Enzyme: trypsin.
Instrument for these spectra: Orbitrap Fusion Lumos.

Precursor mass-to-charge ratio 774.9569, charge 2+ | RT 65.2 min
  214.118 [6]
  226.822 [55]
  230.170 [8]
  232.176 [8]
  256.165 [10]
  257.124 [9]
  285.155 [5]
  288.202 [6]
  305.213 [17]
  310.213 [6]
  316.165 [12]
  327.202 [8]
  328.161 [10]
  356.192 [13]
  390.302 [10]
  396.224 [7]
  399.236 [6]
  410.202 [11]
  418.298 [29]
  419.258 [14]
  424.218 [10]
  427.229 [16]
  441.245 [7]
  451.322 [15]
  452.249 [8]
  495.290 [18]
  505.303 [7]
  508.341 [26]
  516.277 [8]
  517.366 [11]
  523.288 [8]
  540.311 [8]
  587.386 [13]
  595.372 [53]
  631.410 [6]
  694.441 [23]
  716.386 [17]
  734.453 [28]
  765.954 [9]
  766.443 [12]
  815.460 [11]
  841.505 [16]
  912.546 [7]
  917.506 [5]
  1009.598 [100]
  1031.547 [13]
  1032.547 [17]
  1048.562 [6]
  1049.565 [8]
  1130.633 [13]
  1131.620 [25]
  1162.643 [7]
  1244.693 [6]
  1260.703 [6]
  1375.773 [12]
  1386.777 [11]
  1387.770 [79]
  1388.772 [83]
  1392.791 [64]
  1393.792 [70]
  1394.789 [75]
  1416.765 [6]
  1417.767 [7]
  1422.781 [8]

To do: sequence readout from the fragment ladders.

Since the precursor at m/z 774.9569 has charge 2+, its neutral mass is 1547.899 Da.

y fragments, read from the C-terminus, starting with one water and one proton (19.018):
y1 451.322: +432.304 = K(+304.21)
y2 508.341: +57.019 = G
y3 595.372: +87.031 = S
y4 694.441: +99.069 = V
y5 841.505: +147.064 = F
y6 912.546: +71.041 = A
y7 1009.598: +97.052 = P
The last y ion falls 539.31 short of MH+, which corresponds to an unresolved gap

b series, reading in from the N-terminus, initial value a proton (1.007):
b(n) 256.165: +255.158 = a gap, perhaps R + V
b(n) 327.202: +71.037 = A
b(n) 441.245: +114.043 = N
b(n) 540.311: +99.066 = V

Reading, N- to C-terminus: <255.158>ANVPAFVSGK(+304.21) (unresolved stretches are given as masses).

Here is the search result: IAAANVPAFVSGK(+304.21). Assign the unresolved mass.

IAA weighs 255.158, for the gap of 255.158.
The peptide's calculated mass is 1547.900 Da.

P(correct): 99%
Fragment annotation:
ion	m/z
internal AAA	214.118
b3	256.165
internal AAN	257.124
internal ANV	285.155
cleaved tag	305.213
internal PAF	316.165
b4	327.202
internal AAAN	328.161
internal AANV	356.192
b5-NH3	424.218
b5	441.245
y1	451.322
y7++	505.303
y2	508.341
b6-NH3	523.288
b6	540.311
y3	595.372
y4	694.441
parent-H2O++	765.954
parent-NH3++	766.443
y5	841.505
y6	912.546
y7	1009.598